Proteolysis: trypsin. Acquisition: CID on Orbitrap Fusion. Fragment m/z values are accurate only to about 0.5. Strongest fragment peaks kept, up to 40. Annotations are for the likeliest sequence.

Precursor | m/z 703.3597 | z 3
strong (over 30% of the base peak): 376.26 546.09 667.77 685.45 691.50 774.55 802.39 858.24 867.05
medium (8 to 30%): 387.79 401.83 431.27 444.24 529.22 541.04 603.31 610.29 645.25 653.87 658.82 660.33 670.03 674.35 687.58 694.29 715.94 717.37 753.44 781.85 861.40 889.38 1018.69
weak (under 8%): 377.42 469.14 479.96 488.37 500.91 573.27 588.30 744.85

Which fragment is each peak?
376.26 → y1
377.42 → y1+i
387.79 → y6^2
431.27 → y7^2
488.37 → y8^2
500.91 → b9-H2O^2
529.22 → y2-NH3 or b4-NH3
603.31 → y3
610.29 → y10^2
653.87 → y11^2
658.82 → b12-H2O^2
660.33 → y4
667.77 → b12^2
674.35 → b5
715.94 → b14-H2O^2
717.37 → y5
753.44 → b15^2
774.55 → y6
781.85 → y14^2 or b16^2
802.39 → b7
861.40 → y7
867.05 → b17^2
889.38 → b8

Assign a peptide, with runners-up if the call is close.
[+229.1629]-ASGTQGASEDNSGGGGK[+42.0106]K[+229.1629]
Match confidence: 0.99
Alternatives: none